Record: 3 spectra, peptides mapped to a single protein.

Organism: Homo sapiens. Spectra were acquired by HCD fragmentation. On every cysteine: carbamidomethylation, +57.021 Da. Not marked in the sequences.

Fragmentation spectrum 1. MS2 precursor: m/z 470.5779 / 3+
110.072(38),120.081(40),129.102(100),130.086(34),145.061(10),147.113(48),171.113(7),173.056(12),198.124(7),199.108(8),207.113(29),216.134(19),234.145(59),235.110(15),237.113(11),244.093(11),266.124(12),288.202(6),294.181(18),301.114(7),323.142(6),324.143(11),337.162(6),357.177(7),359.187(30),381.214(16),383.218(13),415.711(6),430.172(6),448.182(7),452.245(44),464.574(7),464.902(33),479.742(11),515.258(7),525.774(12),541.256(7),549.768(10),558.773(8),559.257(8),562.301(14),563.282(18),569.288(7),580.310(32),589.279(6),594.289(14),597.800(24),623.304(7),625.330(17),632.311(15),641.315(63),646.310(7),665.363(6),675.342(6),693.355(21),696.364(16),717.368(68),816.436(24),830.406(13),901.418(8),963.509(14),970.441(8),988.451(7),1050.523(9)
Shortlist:
  KSGSSFVHQASFK | 99%
Marked peaks: y1+ 147.11, y2+ 294.18, y3+ 381.21, y4+ 452.25, y5+ 580.31, y6+ 717.37, y6++ 359.19, y7+ 816.44, y8+ 963.51, y9++ 525.77, y10++ 569.29, y11++ 597.80, y12++ 641.32, b2+ 216.13, b6+ 594.29, b7+ 693.36, b8++ 415.71, b9++ 479.74, b10++ 515.26, b11++ 558.77, b12++ 632.31, y1-H2O+ 129.10, y1-NH3+ 130.09, y5-H2O+ 562.30, y5-NH3+ 563.28, y11-NH3++ 589.28, b2-H2O+ 198.12, b2-NH3+ 199.11, b7-H2O+ 675.34, b11-H2O++ 549.77, b12-H2O++ 623.30, a7+ 665.36, precursor-H2O+++ 464.57, precursor-NH3+++ 464.90, internal SG 145.06, internal SF-CO 207.11, internal SF 235.11, internal HQ 266.12, internal HQA 337.16, immonium H 110.07, immonium F 120.08

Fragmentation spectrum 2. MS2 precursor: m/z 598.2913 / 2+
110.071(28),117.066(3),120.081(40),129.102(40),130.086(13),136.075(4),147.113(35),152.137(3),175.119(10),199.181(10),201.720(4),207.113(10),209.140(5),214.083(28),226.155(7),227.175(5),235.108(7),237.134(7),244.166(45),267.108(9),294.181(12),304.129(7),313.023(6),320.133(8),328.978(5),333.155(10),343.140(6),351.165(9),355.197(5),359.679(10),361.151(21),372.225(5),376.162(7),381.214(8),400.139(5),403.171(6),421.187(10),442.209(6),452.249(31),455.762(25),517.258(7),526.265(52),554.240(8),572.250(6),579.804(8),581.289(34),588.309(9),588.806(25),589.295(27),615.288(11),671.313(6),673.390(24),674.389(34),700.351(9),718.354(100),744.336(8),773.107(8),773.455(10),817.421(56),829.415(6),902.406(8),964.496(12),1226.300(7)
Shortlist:
  GSSFVHQ(+0.98)ASFK | 99%
Marked peaks: y1+ 147.11, y2+ 294.18, y3+ 381.21, y4+ 452.25, y5+ 581.29, y6+ 718.35, y6++ 359.68, y7+ 817.42, y8+ 964.50, y9++ 526.27, b6+ 615.29, b7+ 744.34, b9+ 902.41, y1-H2O+ 129.10, y1-NH3+ 130.09, y6-H2O+ 700.35, y6-NH3++ 351.17, y9-H2O++ 517.26, b3-H2O+ 214.08, b4-H2O+ 361.15, a2+ 117.07, precursor-H2O++ 589.30, internal SF-CO 207.11, internal VH-CO 209.14, internal SF 235.11, internal VH 237.13, internal HQ(+0.98) 267.11, immonium H 110.07, immonium F 120.08

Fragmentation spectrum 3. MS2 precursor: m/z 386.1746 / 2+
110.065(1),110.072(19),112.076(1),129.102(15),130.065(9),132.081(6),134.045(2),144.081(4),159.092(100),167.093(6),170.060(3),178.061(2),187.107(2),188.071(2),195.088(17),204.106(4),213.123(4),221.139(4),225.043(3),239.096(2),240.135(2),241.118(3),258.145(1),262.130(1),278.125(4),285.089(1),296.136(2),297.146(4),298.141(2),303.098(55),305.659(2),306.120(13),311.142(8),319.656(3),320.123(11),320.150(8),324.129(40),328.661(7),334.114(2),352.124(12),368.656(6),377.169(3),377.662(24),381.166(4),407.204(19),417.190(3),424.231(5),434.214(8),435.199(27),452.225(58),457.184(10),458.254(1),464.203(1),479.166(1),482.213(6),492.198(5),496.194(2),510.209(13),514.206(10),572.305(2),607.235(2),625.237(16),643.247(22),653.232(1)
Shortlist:
  KEGHWD | 99%
Marked peaks: y1+ 134.05, y2+ 320.12, y3+ 457.18, y4+ 514.21, y5+ 643.25, b2+ 258.15, b4+ 452.23, b5++ 319.66, y4-H2O+ 496.19, y5-H2O+ 625.24, b2-H2O+ 240.14, b2-NH3+ 241.12, b3-NH3+ 298.14, b4-H2O+ 434.21, b4-NH3+ 435.20, b5-NH3++ 311.14, a4+ 424.23, precursor-H2O++ 377.17, precursor-NH3++ 377.66, internal GH-CO 167.09, internal GH 195.09, internal EGH-H2O 306.12, internal EGH 324.13, internal GHW 381.17, internal EGHW 510.21, immonium H 110.07, immonium W 159.09

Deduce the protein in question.
E3 SUMO-protein ligase RanBP2 (RANBP2, P49792).